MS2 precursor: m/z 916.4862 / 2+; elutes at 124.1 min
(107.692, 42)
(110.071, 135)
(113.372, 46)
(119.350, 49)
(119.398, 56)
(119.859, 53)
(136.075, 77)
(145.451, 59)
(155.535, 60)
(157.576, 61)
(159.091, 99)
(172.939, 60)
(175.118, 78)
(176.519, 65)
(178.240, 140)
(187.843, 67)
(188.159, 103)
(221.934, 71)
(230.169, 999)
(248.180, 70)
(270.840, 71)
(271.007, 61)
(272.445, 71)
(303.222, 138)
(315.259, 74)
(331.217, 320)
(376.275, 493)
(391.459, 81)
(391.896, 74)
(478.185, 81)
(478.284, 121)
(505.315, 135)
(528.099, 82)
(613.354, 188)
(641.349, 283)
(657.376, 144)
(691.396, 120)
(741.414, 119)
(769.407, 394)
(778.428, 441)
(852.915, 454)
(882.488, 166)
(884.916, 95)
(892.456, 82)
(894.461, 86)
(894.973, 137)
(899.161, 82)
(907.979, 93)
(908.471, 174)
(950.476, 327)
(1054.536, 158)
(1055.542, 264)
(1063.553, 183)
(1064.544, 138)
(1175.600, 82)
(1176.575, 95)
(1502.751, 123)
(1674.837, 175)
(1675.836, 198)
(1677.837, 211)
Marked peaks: {"y1+": 376.275, "y2+": 505.315, "y3+": 691.396, "y4+": 778.428, "y6+": 950.476, "y7+": 1063.553, "b1+": 331.217, "b2+": 478.284, "b3+": 641.349, "b4+": 769.407, "b5+": 882.488, "b7+": 1054.536, "a1+": 303.222, "a3+": 613.354, "a4+": 741.414, "immonium Y": 136.075, "immonium W": 159.091, "whole tag": 230.169}
Candidate peptides:
1. [TMT6plex]-TFYQIGDSWEK[TMT6plex], probability 99%
Matched intensity: 52% | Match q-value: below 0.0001 | Protein match: Fibronectin (FN1, A0ABI7ZUC0) | Protein positions: 568-578 | Measured neutral mass: 1830.958 Da

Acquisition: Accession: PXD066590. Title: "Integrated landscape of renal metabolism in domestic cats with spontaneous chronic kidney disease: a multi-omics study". Sample species: Felis catus. The sample: material: kidney cortex. The peptides come from proteins digested with trypsin. Source instrument: Orbitrap Fusion Lumos.